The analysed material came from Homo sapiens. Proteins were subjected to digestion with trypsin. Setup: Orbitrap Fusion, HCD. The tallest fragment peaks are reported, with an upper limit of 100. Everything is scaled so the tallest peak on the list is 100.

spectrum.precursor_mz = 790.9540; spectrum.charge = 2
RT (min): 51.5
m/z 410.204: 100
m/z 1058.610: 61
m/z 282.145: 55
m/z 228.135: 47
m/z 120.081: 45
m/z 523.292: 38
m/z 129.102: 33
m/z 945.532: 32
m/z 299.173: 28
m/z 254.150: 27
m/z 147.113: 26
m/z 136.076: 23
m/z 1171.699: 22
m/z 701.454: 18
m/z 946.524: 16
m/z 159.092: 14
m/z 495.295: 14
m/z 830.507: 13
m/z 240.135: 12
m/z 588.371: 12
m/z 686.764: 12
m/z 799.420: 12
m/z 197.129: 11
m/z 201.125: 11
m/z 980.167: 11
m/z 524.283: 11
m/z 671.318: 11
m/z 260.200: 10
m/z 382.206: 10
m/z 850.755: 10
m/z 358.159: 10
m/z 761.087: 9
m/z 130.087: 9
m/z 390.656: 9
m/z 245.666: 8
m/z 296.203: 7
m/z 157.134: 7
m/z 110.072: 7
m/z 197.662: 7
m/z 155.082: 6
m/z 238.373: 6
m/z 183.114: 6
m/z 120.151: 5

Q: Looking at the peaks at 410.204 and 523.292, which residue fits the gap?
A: Gap 113.088: leucine or isoleucine (L/I), residue mass 113.084.

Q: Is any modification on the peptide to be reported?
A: Yes, it has cyclisation to pyroglutamate on the N-terminus.

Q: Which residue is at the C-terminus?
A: K (lysine).

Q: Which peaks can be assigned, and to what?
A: 147.113 (y1 +K) | 260.200 (y2 +L) | 588.371 (y5 +AEK) | 701.454 (y6 +L) | 830.507 (y7 +E) | 945.532 (y8 +D) | 1058.610 (y9 +L) | 1171.699 (y10 +I) | 282.145 (b3 +(pyro)-QAV) | 410.204 (b4 +Q) | 523.292 (b5 +I) | 129.102 (y1-H2O) | 130.087 (y1-NH3) | 155.082 (a2) | 254.150 (a3) | 495.295 (a5) | 228.135 (internal-VQ) | 299.173 (internal-AVQ) | 358.159 (internal-LDE)

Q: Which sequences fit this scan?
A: (pyro)-QAVQILDELAEKLK
Estimated confidence: almost certain
Next best: none found

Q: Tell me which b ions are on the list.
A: b3, b4 and b5.

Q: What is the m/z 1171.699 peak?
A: The annotation at m/z 1171.699 is y10, which stands for the last 10 residues (ILDELAEKLK), charge 1+.

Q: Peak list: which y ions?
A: y1, y2, y5, y6, y7, y8, y9 and y10.

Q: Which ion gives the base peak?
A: The peak at m/z 410.204 is b4: the first 4 residues (QAVQ), charge 1+.